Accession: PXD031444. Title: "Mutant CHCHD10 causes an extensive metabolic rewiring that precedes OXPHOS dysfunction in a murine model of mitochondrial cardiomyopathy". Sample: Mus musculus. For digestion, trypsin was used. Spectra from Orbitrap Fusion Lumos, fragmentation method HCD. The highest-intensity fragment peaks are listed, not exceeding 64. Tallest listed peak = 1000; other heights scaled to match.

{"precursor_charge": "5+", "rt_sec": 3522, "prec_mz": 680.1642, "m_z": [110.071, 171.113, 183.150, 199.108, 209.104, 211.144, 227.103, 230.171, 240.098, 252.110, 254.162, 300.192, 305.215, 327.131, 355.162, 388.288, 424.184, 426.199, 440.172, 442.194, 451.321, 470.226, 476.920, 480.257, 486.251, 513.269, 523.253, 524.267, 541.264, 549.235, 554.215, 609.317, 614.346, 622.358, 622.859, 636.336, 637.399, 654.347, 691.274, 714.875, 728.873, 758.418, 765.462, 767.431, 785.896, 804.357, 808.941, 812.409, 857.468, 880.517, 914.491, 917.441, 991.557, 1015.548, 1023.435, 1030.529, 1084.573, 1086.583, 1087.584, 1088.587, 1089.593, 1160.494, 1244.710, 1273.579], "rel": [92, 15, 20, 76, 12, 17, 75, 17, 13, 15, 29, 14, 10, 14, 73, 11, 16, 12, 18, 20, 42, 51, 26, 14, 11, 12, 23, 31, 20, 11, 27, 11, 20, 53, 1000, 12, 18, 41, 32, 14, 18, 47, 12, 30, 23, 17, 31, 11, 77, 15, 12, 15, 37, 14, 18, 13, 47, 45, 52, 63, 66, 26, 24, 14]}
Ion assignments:
m/z 622.859: y7^2
m/z 110.071: Imm-H
m/z 857.468: y12^2
m/z 199.108: internal PT
m/z 227.103: internal PE
m/z 355.162: internal PEQ
m/z 470.226: internal PTGVD
m/z 758.418: y10^2
m/z 451.321: y1
m/z 654.347: b6
m/z 991.557: y5
m/z 808.941: y11^2
m/z 767.431: b7
m/z 254.162: internal PR
m/z 1244.710: y7
m/z 442.194: internal PEQS
m/z 183.150: a2
m/z 541.264: internal PEQSV
m/z 614.346: y7-17^2
m/z 637.399: y2
m/z 440.172: internal HAC(+57.02)A
m/z 211.144: b2
m/z 252.110: internal HN
m/z 171.113: internal PT-28
m/z 880.517: b8
m/z 480.257: internal PRPE
m/z 300.192: internal SVL
m/z 636.336: b6-18
m/z 765.462: y3
m/z 209.104: internal HA
m/z 914.491: y13^2
m/z 305.215: cleaved tag
Assignment: IPEQSVLLLHAC(+57.02)AHNPTGVDPRPEQWK(+304.21), confident
Modified residues: carbamidomethylation on C12 and a TMTpro tag on K27; Mass error: +3.3 ppm; Share of listed intensity explained: 72%; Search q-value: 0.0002; Order taken from the database: I1-P2, E3-V6, L9-H14, G18-D20, P21-R22, P23-E24